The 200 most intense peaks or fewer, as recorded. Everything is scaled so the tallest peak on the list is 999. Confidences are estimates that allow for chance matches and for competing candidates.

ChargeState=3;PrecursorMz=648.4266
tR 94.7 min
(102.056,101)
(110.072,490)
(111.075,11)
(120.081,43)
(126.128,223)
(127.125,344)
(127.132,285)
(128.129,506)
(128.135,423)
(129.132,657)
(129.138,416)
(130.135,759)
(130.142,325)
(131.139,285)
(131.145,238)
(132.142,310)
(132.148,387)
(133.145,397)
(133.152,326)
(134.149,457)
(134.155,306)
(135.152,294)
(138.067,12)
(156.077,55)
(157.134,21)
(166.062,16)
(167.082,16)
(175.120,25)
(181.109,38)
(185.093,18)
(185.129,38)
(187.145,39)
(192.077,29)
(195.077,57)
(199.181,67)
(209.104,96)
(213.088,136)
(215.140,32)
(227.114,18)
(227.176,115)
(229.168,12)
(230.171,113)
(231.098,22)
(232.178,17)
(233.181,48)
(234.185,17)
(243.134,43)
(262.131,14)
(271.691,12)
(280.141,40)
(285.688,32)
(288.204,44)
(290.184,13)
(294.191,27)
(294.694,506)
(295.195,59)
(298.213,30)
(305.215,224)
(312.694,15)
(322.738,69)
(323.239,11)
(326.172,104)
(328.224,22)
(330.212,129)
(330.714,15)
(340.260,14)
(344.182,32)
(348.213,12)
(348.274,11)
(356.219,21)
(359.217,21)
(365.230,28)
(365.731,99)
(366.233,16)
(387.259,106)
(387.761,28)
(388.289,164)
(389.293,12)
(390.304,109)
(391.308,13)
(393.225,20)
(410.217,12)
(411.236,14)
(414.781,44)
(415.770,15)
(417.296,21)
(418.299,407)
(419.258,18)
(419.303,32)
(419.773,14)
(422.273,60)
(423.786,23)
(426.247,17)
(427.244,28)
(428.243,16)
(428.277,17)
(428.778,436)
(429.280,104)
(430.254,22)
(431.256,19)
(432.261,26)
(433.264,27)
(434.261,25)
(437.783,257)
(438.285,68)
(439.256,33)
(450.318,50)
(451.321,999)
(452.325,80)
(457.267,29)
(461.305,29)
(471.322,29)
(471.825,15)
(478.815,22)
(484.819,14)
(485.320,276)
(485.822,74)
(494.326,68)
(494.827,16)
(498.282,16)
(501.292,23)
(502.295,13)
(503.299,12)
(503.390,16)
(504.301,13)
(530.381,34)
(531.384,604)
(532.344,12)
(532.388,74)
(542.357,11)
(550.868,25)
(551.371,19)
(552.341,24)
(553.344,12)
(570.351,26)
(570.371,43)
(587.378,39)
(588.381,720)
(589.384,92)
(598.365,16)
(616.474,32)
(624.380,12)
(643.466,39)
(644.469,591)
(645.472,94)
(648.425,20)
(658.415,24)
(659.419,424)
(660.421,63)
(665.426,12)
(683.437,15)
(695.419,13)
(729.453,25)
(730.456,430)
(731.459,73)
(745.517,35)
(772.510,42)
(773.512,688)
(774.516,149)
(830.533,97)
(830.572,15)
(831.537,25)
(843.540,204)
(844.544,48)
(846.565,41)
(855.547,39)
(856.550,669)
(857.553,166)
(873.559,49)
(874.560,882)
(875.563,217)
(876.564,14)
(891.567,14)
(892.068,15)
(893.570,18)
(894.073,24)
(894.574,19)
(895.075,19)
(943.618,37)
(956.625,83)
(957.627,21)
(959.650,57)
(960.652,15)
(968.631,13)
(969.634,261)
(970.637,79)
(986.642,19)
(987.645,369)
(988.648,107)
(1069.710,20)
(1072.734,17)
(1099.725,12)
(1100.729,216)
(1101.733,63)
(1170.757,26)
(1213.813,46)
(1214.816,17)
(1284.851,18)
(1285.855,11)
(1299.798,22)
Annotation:
| m/z | ion |
|---|---|
| 451.321 | y1 +K(+304.21) |
| 588.381 | y2 +H |
| 294.694 | y2^2 |
| 659.419 | y3 +A |
| 330.212 | y3^2 |
| 730.456 | y4 +A |
| 365.731 | y4^2 |
| 843.540 | y5 +L |
| 422.273 | y5^2 |
| 956.625 | y6 +L |
| 478.815 | y6^2 |
| 1069.710 | y7 +L |
| 1170.757 | y8 +T |
| 1299.798 | y9 +E |
| 418.299 | b1 +(+304.21)-I |
| 531.384 | b2 +L |
| 644.469 | b3 +L |
| 773.512 | b4 +E |
| 874.560 | b5 +T |
| 987.645 | b6 +L |
| 1100.729 | b7 +L |
| 1213.813 | b8 +L |
| 1284.851 | b9 +A |
| 570.371 | y2-18 |
| 856.550 | b5-18 |
| 969.634 | b6-18 |
| 390.304 | a1 |
| 503.390 | a2 |
| 616.474 | a3 |
| 745.517 | a4 |
| 846.565 | a5 |
| 959.650 | a6 |
| 1072.734 | a7 |
| 648.425 | parent^3 |
| 157.134 | internal LA-28 |
| 181.109 | internal AH-28 |
| 185.129 | internal LA |
| 187.145 | internal TL-28 |
| 199.181 | internal LL-28 |
| 209.104 | internal AH |
| 213.088 | internal ET-18 |
| 215.140 | internal TL |
| 227.176 | internal LL |
| 231.098 | internal ET |
| 243.134 | internal LE |
| 280.141 | internal AAH |
| 298.213 | internal LLA |
| 326.172 | internal LET-18 |
| 328.224 | internal TLL |
| 340.260 | internal LLL |
| 344.182 | internal LET |
| 356.219 | internal LLE |
| 393.225 | internal LAAH |
| 457.267 | internal LLET |
| 102.056 | Imm-E |
| 110.072 | Imm-H |
| 305.215 | intact tag |
| 126.128 | tag reporter |
| 127.125 | tag reporter |
| 127.132 | tag reporter |
| 128.129 | tag reporter |
| 128.135 | tag reporter |
| 129.132 | tag reporter |
| 129.138 | tag reporter |
| 130.135 | tag reporter |
| 130.142 | tag reporter |
| 131.139 | tag reporter |
| 131.145 | tag reporter |
| 132.142 | tag reporter |
| 132.148 | tag reporter |
| 133.145 | tag reporter |
| 133.152 | tag reporter |
| 134.149 | tag reporter |
| 134.155 | tag reporter |
| 135.152 | tag reporter |
| 111.075 | Imm-H+i |
| 295.195 | y2^2+i |
| 330.714 | y3^2+i |
| 366.233 | y4^2+i |
| 391.308 | a1+i |
| 419.303 | b1+i |
| 452.325 | y1+i |
| 532.388 | b2+i |
| 589.384 | y2+i |
| 645.472 | b3+i |
| 660.421 | y3+i |
| 731.459 | y4+i |
| 774.516 | b4+i |
| 844.544 | y5+i |
| 857.553 | b5-18+i |
| 875.563 | b5+i |
| 876.564 | b5+2i |
| 957.627 | y6+i |
| 960.652 | a6+i |
| 970.637 | b6-18+i |
| 988.648 | b6+i |
| 1101.733 | b7+i |
| 1214.816 | b8+i |
| 1285.855 | b9+i |
Candidates:
1. (+304.21)-ILLETLLLAAHK(+304.21) (99%)
Calculated mass: 1942.2476 Da; Explained intensity: 83%; Cleavages seen: 11 of 11; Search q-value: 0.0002; Species: Mus musculus; Residues the ladder does not order: none

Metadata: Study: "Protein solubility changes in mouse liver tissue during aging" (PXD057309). The biological source of the sample is Mus musculus. Experimental condition: run type: fraction series; material: liver; fraction: 40. enzyme=trypsin. Instrument: Orbitrap Exploris 480 (fragmentation by HCD).